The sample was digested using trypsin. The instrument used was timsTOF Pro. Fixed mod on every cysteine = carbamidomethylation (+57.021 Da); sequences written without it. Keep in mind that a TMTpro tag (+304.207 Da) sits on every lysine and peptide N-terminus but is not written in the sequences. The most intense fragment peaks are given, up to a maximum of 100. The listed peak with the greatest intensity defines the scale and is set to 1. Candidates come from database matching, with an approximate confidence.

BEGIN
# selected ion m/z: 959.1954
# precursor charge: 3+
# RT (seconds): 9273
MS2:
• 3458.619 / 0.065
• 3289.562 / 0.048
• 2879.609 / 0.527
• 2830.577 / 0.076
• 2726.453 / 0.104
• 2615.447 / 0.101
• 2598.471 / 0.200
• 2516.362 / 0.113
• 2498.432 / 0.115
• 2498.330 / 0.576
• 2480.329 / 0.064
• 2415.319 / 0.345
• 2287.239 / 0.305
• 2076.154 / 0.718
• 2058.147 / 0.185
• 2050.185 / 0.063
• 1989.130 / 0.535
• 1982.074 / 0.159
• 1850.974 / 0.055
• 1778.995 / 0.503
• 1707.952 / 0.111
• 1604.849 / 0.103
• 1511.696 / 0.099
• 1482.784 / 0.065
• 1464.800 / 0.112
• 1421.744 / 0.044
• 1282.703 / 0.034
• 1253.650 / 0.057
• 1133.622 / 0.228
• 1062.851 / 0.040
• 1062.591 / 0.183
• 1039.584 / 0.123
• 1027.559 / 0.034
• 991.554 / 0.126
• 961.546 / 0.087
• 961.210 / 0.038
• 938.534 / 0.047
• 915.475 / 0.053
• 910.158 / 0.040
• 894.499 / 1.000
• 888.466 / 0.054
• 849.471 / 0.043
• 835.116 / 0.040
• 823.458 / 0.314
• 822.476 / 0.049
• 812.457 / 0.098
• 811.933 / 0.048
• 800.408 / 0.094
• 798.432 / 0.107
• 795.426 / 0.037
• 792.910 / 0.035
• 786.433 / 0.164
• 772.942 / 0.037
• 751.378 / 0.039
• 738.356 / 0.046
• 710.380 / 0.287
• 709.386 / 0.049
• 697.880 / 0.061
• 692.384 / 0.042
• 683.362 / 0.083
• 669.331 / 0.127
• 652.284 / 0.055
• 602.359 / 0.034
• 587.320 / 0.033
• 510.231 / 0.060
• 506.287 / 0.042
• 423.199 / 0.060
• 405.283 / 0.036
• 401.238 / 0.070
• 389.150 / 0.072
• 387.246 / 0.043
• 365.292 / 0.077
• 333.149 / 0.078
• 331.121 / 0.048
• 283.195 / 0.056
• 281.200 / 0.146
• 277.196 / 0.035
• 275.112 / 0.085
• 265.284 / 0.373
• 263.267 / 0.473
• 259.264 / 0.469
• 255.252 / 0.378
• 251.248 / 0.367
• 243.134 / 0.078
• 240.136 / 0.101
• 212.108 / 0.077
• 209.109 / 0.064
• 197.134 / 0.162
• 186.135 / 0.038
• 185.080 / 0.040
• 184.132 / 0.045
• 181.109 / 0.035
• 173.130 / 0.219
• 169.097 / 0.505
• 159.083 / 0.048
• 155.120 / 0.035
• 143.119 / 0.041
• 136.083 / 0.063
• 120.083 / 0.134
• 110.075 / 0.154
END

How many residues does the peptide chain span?
A total of 25 residues.

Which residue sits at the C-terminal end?
The residue is leucine or isoleucine (L/I).

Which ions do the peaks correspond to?
y7 at 800.408 | y19 at 1982.074 | b2 +NS at 506.287 | b4 +FG at 710.380 | b5 +L at 823.458 | b6 +A at 894.499 | b7 +P at 991.554 | b8 +A at 1062.591 | b9 +A at 1133.622 | b14 at 1707.952 | b15 +A at 1778.995 | b16++ +P at 938.534 | b17 +L at 1989.130 | b18 +S at 2076.154 | b20 +PN at 2287.239 | b21 +Q at 2415.319 | b22 +T at 2516.362 | b23 +V at 2615.447 | y2-H2O at 243.134 | b18-H2O at 2058.147 | b22-H2O at 2498.330 | b24-H2O at 2726.453 | internal AP at 169.097 | internal APA at 240.136 | immonium F at 120.083

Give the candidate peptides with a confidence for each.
{"NSFGLAPAAPLQVHAPLSPNQTVEL": "near certain, 99%"}

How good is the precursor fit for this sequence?
Computed m/z 959.1928, giving +2.8 ppm error.